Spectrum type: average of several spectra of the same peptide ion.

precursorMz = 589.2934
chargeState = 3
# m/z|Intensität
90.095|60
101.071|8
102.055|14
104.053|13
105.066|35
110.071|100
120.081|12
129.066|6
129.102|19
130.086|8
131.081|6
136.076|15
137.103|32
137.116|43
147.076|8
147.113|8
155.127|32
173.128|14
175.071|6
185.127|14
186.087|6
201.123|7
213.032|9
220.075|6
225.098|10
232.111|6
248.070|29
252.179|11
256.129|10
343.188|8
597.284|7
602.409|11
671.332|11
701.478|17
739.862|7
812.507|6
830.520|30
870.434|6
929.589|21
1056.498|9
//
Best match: SSIHSYR(+10)GPGLEEGMK(+8) - fairly confident
Chemical formula: C62[13C]12H118N16[15N]6O25S | Calculated monoisotopic mass: 1764.8584 Da | Share of listed intensity explained: 38% | Protein: 2-dehydro-3-deoxyphosphooctonate aldolase (kdsA, P0A715) | Location: 64-79 | Taxon: Escherichia coli | Order not shown by the fragments: S5-E13, G14-M15
Matched peaks: 110.07 imm(H), 137.12 y1-H2O, 155.13 y1, 136.08 imm(Y), 102.06 imm(E), 104.05 imm(M), 671.33 y12²⁺, 343.19 y3, 147.08 a2, 739.86 y13²⁺, 175.07 b2

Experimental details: This sample is of Escherichia coli origin. The technique used to fragment the peptides was HCD.